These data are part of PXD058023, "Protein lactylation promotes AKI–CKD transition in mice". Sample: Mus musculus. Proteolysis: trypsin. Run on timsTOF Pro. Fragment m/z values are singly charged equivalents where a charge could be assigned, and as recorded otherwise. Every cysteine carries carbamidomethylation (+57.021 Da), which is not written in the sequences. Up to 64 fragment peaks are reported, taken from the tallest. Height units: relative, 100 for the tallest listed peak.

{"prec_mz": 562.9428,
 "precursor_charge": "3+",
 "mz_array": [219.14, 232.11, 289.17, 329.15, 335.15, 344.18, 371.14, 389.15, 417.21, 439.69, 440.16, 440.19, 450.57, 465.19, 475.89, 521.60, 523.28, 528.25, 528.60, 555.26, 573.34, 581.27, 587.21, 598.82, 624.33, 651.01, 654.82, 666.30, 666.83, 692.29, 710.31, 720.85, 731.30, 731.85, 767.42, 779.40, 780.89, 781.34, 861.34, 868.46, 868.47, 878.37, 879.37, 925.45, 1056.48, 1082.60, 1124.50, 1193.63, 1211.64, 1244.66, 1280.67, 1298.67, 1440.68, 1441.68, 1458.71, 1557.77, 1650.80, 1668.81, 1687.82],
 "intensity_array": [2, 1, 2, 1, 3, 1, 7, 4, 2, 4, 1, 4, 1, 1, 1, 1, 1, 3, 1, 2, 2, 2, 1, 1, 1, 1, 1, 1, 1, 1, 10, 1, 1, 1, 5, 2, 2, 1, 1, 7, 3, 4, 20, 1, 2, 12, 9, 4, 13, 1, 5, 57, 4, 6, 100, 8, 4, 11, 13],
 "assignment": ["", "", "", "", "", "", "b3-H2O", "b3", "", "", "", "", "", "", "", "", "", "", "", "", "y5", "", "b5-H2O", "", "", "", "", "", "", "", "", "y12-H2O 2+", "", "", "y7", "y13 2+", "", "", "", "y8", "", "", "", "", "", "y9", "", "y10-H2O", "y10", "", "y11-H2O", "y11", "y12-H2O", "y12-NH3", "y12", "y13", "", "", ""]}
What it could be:
1. EVCSEK[+86.0368]TGHAEVVR (confidence 90%)
Molecular formula: C69H115N21O26S
Precursor error: +1.4 ppm
Intensity explained: 65%
Cleavages seen: 8 of 13
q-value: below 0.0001
Protein: Mitochondrial peptide methionine sulfoxide reductase (Msra, Q9D6Y7)
Protein positions: 105-118
Protein's organism: Mus musculus